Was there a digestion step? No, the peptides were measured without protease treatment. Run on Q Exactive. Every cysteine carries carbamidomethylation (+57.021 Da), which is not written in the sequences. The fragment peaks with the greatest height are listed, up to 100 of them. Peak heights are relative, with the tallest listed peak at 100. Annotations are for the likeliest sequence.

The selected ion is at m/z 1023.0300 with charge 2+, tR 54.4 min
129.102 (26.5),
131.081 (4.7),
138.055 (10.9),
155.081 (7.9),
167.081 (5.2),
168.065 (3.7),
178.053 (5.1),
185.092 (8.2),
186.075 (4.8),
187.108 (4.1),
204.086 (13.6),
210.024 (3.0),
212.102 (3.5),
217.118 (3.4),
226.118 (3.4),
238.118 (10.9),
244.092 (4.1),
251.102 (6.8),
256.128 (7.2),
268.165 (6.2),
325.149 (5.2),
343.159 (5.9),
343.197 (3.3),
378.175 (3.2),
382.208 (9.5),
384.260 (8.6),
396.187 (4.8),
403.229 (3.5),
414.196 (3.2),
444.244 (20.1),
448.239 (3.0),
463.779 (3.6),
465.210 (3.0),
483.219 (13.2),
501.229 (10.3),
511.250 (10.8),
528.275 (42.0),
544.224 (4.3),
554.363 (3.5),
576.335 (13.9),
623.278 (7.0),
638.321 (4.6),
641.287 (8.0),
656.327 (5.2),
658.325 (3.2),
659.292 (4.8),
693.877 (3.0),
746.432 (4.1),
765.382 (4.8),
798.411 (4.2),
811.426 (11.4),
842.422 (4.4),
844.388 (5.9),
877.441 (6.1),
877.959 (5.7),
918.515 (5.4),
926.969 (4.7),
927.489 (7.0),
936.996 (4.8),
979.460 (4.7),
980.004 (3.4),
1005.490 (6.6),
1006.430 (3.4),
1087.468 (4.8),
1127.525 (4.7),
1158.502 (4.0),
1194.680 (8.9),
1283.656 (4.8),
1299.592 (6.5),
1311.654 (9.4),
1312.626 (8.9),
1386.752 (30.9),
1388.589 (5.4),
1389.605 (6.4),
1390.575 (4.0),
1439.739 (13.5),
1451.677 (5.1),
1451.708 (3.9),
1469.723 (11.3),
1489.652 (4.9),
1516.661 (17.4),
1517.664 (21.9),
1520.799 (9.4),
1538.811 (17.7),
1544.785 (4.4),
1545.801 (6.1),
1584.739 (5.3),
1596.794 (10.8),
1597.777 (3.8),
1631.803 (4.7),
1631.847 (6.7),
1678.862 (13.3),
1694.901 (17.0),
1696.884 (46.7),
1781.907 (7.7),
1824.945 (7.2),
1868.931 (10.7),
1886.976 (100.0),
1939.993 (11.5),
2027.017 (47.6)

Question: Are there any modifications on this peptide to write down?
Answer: Nope.

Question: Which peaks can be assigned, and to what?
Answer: 1886.976 y20; 1696.884 b18; 1386.752 y14; 576.335 y6; 1678.862 b18-H2O; 483.219 b6-H2O; 1939.993 b21; 1469.723 b16; 238.118 b3-H2O; 1868.931 y20-H2O; 501.229 b6; 384.260 int(KVGV); 641.287 b8-H2O; 256.128 b3; 1631.847 y17; 1299.592 b14; 877.441 b19++; 343.159 b4; 918.515 y10; 325.149 b4-H2O; 396.187 b5-H2O; 659.292 b8; 926.969 b20++; 131.081 a2; 1127.525 b12; 746.432 y8; 1451.708 b16-H2O; 343.197 int(TAGL); 414.196 b5; 448.239 y5; 693.877 y14++

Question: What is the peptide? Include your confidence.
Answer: SAPSASGTPNKETAGLKVGVSS, 98%

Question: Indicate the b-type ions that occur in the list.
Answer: b3, b4, b5, b6, b8, b12, b14, b16, b18, b19, b20 and b21.

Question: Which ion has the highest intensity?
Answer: The peak at m/z 1886.976 is assigned to y20, which represents the last 20 residues (PSASGTPNKETAGLKVGVSS), charge 1+.

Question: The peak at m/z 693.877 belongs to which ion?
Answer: The signal at m/z 693.877 corresponds to y14++, namely the last 14 residues (PNKETAGLKVGVSS), charge 2+.